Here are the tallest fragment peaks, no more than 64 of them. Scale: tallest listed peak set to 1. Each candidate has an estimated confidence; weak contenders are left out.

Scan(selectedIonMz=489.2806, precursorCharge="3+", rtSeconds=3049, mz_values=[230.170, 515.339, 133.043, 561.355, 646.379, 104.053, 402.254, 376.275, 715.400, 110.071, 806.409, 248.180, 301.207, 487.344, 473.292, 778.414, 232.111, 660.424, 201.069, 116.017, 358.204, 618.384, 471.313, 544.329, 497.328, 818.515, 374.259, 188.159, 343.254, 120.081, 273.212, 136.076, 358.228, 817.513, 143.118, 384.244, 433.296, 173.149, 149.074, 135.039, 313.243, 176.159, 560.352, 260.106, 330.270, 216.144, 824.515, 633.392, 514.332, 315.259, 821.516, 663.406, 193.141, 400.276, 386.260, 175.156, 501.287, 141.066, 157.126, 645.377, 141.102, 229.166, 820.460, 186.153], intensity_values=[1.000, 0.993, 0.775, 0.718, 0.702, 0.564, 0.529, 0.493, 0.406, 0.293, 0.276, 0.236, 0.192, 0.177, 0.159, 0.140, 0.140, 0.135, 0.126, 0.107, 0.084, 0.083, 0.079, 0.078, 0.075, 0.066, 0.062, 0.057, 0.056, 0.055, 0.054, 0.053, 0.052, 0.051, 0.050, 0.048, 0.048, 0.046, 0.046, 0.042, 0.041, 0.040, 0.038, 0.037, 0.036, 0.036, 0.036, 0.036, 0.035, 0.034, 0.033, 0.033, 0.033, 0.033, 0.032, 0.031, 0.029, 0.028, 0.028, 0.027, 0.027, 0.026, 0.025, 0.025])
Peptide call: [TMT6plex]-ATLMC[Carbamidomethyl]VANK[TMT6plex] (confidence 99%)
Mods: a TMT 6/10/11-plex tag on the N-terminus, carbamidomethylation on C5 and a TMT 6/10/11-plex tag on K9; Calculated mass: 1464.8198 Da; Mass error: +0.1 ppm; Share of listed intensity explained: 74%; Cleavages seen: 7 of 8; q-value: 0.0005; Neutral mass: 1464.820 Da
Interpreted peaks: imm(M) at 104.053, imm(C(cam)) at 133.043, whole tag at 230.170, internal C[Carbamidomethyl]V-CO at 232.111, internal C[Carbamidomethyl]V at 260.106, a1 at 273.212, b1 at 301.207, a2 at 374.259, y1 at 376.275, b2-H2O at 384.244, b2 at 402.254, y2-NH3 at 473.292, a3 at 487.344, b3-H2O at 497.328, b3 at 515.339, y3-NH3 at 544.329, y3 at 561.355, a4 at 618.384, b4 at 646.379, y4 at 660.424, a5 at 778.414, b5 at 806.409, y5 at 820.460

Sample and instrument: Sample: Oreochromis niloticus niloticus. Protease used: trypsin. These are HCD spectra acquired on Q Exactive.